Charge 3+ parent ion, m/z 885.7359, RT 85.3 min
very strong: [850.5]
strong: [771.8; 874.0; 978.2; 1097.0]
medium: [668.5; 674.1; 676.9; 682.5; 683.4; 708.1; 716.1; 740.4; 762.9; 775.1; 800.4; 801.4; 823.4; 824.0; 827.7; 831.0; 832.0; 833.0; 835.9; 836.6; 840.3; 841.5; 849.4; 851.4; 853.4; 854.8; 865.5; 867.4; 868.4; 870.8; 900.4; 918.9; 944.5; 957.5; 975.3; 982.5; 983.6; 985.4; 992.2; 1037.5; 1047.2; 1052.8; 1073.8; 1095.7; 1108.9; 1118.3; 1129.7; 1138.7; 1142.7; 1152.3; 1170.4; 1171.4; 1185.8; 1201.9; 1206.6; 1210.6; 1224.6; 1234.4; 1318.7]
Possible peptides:
- [Carbamidomethyl]-EEFTHTC[Carbamidomethyl]PEDKEIENTYASVAK 0.25
- EE[Carbamidomethyl]FTHTC[Carbamidomethyl]PEDKEIENTYASVAK 0.05
- E[Carbamidomethyl]EFTHTC[Carbamidomethyl]PEDKEIENTYASVAK 0.05
- another sequence or form 0.65
Same sequence; the site is what is uncertain.
Precursor neutral mass: 2654.186 Da
Matched peaks (best match): y12++ 676.9; b12-H2O++ 771.8; y21+++ 824.0; y8 853.4; b7-H2O 944.5; y17++ 978.2; y9 982.5; y9 13C 983.6; y18-H2O++ 1037.5; y19++ 1097.0; y11 1224.6

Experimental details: The sample was prepared from Canis lupus familiaris. Conditions of this sample: strain: MDCK; material: extracellular vesicles from conditioned medium; medium: MEM with 5% exosome-depleted FBS; extract: ultracentrifugation pellet, tryptic digest. For digestion, trypsin was used. Data acquired on LTQ Orbitrap Elite. Low-resolution MS/MS; allow 0.5 m/z on fragment masses.